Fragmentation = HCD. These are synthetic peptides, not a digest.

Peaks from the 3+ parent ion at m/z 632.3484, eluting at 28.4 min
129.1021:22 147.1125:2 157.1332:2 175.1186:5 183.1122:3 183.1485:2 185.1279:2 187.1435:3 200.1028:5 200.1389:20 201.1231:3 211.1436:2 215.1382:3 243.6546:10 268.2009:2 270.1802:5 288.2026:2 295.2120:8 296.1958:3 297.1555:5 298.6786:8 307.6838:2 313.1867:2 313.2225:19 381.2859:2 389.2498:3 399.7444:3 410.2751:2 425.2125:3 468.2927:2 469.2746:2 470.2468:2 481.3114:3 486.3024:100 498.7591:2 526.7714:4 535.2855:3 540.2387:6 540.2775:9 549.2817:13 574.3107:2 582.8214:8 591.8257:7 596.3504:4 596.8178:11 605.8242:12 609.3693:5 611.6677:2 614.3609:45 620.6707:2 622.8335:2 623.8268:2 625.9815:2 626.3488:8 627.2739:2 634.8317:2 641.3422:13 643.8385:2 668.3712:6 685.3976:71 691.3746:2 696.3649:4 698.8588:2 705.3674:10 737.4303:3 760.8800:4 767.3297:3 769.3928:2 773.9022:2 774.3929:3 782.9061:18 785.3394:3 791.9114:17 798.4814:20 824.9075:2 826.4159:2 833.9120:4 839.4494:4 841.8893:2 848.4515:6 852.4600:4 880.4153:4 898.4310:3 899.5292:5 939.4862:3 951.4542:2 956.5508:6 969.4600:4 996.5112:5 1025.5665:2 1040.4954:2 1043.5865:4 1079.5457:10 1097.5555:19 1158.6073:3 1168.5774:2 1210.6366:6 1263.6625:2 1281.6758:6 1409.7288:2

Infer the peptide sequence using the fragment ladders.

A precursor at m/z 632.3484 with charge 3+ means a neutral mass of 1894.023 Da.

y series | from C-terminus | start H2O + H+ (19.018):
y1 175.1186: +156.1008 = R
y2 288.2026: +113.0840 = L/I
y3 389.2498: +101.0472 = T
y4 486.3024: +97.0526 = P
y5 614.3609: +128.0585 = Q
y6 685.3976: +71.0367 = A
y7 798.4814: +113.0838 = L/I
y8 899.5292: +101.0478 = T
y9 956.5508: +57.0216 = G
y10 1043.5865: +87.0357 = S
y11 1158.6073: +115.0208 = D
Subtracting the last y ion from MH+: 736.42 = a gap of unknown composition

The b-ion series, read from the N-terminus, with a start of 1.007 (one proton):
b2 200.1389: +199.1316 = a gap consistent with A + K
b3 313.2225: +113.0836 = L/I
b4 410.2751: +97.0526 = P
b5 481.3114: +71.0363 = A
b6 609.3693: +128.0579 = Q
b7 737.4303: +128.0610 = Q
b8 852.4600: +115.0297 = D
b9 939.4862: +87.0262 = S
b10 996.5112: +57.0250 = G
b11 1097.5555: +101.0443 = T
b12 1210.6366: +113.0811 = L/I
b13 1281.6758: +71.0392 = A
b14 1409.7288: +128.0530 = Q

Combined: <gap 199.1316>LPAQQDSGTLAQPTLR. These steps give only the mass of each gap. I and L are not distinguished.

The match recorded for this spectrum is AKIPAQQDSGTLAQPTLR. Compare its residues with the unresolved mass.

AK weighs 199.132, for the gap of 199.1316.
The whole peptide comes to 1894.027 Da, against 1894.023 measured.

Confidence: almost certain, 99%
Peak assignments: {"y1": 175.1186, "y2": 288.2026, "y3": 389.2498, "y4": 486.3024, "y4++": 243.6546, "y5": 614.3609, "y5++": 307.6838, "y6": 685.3976, "y7": 798.4814, "y7++": 399.7444, "y8": 899.5292, "y9": 956.5508, "y10": 1043.5865, "y11": 1158.6073, "y12++": 643.8385, "y15++": 791.9114, "y16++": 848.4515, "b2": 200.1389, "b3": 313.2225, "b4": 410.2751, "b5": 481.3114, "b6": 609.3693, "b7": 737.4303, "b8": 852.4600, "b9": 939.4862, "b9++": 470.2468, "b10": 996.5112, "b10++": 498.7591, "b11": 1097.5555, "b11++": 549.2817, "b12": 1210.6366, "b12++": 605.8242, "b13": 1281.6758, "b13++": 641.3422, "b14": 1409.7288, "b14++": 705.3674, "y4-H2O": 468.2927, "y4-NH3": 469.2746, "y5-H2O": 596.3504, "y5-H2O++": 298.6786, "y6-NH3": 668.3712, "y10-H2O": 1025.5665, "y12-H2O++": 634.8317, "y13-H2O++": 698.8588, "y15-H2O++": 782.9061, "y16-H2O++": 839.4494, "b2-NH3": 183.1122, "b3-H2O": 295.2120, "b3-NH3": 296.1958, "b11-H2O": 1079.5457, "b11-H2O++": 540.2775, "b12-H2O++": 596.8178, "b13-H2O": 1263.6625, "b14-H2O++": 696.3649, "precursor-H2O+++": 626.3488, "internal LA-CO": 157.1332, "internal IP-CO": 183.1485, "internal LA": 185.1279, "internal TL-CO": 187.1435, "internal AQ": 200.1028, "internal IP": 211.1436, "internal TL": 215.1382, "internal PAQ": 297.1555, "internal LAQ": 313.1867, "internal PAQQ": 425.2125, "internal PAQQD": 540.2387, "internal PAQQDS": 627.2739}